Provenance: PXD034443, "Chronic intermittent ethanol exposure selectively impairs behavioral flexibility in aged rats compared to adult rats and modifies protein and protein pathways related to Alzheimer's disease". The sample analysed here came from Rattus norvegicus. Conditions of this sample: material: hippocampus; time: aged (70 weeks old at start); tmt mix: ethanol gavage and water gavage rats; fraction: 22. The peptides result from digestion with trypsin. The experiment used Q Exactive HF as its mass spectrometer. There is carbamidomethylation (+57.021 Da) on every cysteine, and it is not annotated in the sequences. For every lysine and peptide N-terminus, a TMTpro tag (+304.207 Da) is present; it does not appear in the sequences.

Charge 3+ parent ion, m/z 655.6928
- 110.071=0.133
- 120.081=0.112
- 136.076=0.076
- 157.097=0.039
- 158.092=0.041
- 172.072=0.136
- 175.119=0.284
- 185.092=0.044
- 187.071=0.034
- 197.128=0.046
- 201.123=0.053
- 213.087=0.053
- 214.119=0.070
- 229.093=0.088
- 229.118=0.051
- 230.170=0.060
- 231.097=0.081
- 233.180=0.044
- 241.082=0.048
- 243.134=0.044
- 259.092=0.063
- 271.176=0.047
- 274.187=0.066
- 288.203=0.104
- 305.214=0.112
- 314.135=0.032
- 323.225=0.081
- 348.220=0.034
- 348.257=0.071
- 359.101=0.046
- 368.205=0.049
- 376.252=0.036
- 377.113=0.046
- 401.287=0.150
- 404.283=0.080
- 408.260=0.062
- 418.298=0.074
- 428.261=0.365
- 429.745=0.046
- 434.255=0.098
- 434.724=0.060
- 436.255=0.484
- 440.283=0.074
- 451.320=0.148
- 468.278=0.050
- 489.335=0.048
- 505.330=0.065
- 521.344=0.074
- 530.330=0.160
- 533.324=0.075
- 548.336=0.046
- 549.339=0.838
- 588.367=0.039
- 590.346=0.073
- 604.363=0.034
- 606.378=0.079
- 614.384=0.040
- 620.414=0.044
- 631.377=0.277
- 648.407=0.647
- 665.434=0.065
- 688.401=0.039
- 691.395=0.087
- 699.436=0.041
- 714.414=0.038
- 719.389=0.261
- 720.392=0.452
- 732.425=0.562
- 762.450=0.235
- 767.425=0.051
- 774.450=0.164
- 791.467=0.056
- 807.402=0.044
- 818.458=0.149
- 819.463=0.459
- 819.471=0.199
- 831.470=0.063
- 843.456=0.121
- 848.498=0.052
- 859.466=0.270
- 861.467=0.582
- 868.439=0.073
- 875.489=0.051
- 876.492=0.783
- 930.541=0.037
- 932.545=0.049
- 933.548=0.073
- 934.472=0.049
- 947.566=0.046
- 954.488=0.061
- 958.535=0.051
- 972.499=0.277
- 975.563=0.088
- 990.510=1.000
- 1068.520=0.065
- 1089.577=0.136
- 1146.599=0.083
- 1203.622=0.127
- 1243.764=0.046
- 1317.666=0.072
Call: MIVNGGVEETTELLR
How sure: 99%
Could also be: none close
Mods: only the fixed ones
Elemental formula: C78[13C]7H146N20[15N]2O28S
Theoretical neutral mass: 1964.0573 Da
Precursor mass error: -0.4 ppm
Matched intensity: 64%
Taxon: Rattus norvegicus
Peptide ends: one end was not made by the enzyme
Residues whose order the peaks leave open: none
Ions assigned: 175.119 y1+; 288.203 y2+; 401.287 y3+; 530.330 y4+; 631.377 y5+; 732.425 y6+; 861.467 y7+; 990.510 y8+; 1089.577 y9+; 1146.599 y10+; 1203.622 y11+; 1317.666 y12+; 436.255 b1+; 549.339 b2+; 648.407 b3+; 762.450 b4+; 819.471 b5+; 876.492 b6+; 975.563 b7+; 158.092 y1-NH3+; 271.176 y2-NH3+; 714.414 y6-H2O+; 843.456 y7-H2O+; 972.499 y8-H2O+; 859.466 b6-NH3+; 958.535 b7-NH3+; 408.260 a1+; 521.344 a2+; 620.414 a3+; 848.498 a6+; 947.566 a7+; 157.097 int GV; 172.072 int NG; 201.123 int VE-CO; 213.087 int ET-H2O; 214.119 int VN; 229.093 int NGG; 229.118 int VE; 231.097 int ET; 241.082 int EE-H2O; 243.134 int EL; 259.092 int EE; 305.214 whole tag